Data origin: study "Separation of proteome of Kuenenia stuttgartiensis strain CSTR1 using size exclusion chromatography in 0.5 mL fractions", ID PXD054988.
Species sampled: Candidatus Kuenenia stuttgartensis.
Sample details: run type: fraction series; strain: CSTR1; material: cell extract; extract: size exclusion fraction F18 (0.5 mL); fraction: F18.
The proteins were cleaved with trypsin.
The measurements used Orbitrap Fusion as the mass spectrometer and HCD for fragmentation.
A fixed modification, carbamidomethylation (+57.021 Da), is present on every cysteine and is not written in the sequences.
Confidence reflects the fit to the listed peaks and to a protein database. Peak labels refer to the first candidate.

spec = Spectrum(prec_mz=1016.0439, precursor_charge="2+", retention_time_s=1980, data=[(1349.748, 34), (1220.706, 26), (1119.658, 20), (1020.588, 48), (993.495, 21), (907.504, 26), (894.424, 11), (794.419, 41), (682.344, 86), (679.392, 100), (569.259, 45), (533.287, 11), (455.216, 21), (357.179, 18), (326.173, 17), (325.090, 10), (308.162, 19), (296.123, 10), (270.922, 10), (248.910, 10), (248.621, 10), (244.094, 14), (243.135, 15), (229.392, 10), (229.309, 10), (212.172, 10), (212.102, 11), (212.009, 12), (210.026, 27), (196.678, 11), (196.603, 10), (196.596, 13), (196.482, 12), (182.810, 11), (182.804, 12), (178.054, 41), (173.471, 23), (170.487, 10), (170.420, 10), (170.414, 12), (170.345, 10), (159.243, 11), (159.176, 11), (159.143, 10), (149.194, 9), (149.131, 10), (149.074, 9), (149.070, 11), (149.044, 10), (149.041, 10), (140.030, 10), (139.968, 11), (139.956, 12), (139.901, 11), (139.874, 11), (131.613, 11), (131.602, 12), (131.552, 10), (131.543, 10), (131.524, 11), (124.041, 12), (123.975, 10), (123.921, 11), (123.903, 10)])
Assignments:
679.392: y6
794.419: y7
907.504: y8
1020.588: y9
1119.658: y10
1220.706: y11
1349.748: y12
326.173: b3
455.216: b4
569.259: b5
682.344: b6
308.162: b3-H2O
894.424: b8-H2O
993.495: b9-H2O
243.135: internal IE
244.094: internal EN
357.179: internal IEN
533.287: internal PQGHI
Candidate peptides:
* (pyro)-QTIENIETVLIDPQGHIK (0.99)
Modified residues: cyclisation to pyroglutamate on the N-terminus | Molecular formula: C90H147N23O30 | Backbone bonds with an ion: 10 of 17 | Observed mass: 2030.073 Da